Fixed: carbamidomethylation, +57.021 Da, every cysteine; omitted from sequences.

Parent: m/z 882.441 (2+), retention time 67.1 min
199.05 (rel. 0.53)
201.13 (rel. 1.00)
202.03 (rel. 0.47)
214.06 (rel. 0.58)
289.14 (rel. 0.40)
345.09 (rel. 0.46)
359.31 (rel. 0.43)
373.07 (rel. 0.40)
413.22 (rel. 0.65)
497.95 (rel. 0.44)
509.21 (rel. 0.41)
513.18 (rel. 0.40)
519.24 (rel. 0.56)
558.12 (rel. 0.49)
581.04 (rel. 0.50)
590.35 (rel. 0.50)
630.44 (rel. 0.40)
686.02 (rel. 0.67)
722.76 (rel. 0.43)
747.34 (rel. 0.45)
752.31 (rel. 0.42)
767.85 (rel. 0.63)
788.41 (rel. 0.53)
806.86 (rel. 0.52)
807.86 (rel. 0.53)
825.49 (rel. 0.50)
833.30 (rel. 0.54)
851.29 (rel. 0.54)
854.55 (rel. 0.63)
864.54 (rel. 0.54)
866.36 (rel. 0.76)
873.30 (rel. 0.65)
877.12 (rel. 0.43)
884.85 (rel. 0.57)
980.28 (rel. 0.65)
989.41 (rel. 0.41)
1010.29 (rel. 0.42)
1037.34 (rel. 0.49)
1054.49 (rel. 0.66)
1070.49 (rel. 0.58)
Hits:
  GQEYHAIVEFAPFQK (fair, 65%)
Annotated peaks:
866.36: y7+
873.30: precursor-H2O++
519.24: y4+
590.35: y5+

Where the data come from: Sample organism: Mus musculus. Sample details: material: oncogene-expressing (E1A, HRas G12V) mouse embryonic fibroblasts; genotype: Rnf144b knockdown (shRNA); medium: DMEM with 10% FBS. Cleavage enzyme: trypsin. The spectra come from Orbitrap Eclipse, and fragmentation was by HCD. Fragments were measured at unit resolution, so match them within 0.5 m/z.